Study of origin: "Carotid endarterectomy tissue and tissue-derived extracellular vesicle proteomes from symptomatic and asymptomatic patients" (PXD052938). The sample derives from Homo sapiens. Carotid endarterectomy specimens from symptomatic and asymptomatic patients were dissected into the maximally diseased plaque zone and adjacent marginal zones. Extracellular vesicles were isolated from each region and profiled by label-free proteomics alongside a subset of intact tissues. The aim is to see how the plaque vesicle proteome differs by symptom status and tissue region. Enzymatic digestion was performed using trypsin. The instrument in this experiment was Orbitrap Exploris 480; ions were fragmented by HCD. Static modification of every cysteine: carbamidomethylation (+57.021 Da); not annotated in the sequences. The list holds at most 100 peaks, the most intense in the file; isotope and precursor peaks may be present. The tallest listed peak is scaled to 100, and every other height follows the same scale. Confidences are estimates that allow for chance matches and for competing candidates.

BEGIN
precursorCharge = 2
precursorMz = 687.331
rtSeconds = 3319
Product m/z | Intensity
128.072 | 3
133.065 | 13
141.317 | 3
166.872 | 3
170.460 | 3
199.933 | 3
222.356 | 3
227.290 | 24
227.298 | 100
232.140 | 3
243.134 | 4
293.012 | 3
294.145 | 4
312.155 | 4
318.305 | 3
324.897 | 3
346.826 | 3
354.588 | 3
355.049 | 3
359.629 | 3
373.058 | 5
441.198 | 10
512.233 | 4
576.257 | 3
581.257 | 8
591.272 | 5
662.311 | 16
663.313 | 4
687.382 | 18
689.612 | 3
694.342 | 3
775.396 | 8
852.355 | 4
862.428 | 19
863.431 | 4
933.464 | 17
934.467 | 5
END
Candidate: [Gln->pyro-Glu]-QSLEASLAETEGR [high]
PTMs: cyclisation to pyroglutamate on the N-terminus | Formula: C56H92N16O24 | Theoretical neutral mass: 1372.6470 Da | Explained intensity: 35% | Bond coverage: 7 of 12 | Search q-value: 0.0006 | Protein: Keratin, type I cytoskeletal 10 (KRT10, P13645) | Residues: 387-399 | Observed mass: 1372.647 Da | Order not shown by the fragments: Q1-L3, E9-E11, G12-R13
Fragment assignments:
ion	m/z
y2	232.14
b3-H2O	294.15
b3	312.16
b4	441.20
b5	512.23
b6-H2O	581.26
y5	591.27
y6	662.31
y6 M+1	663.31
b7-H2O	694.34
y7	775.40
y8	862.43
y8 M+1	863.43
y9	933.46
y9 M+1	934.47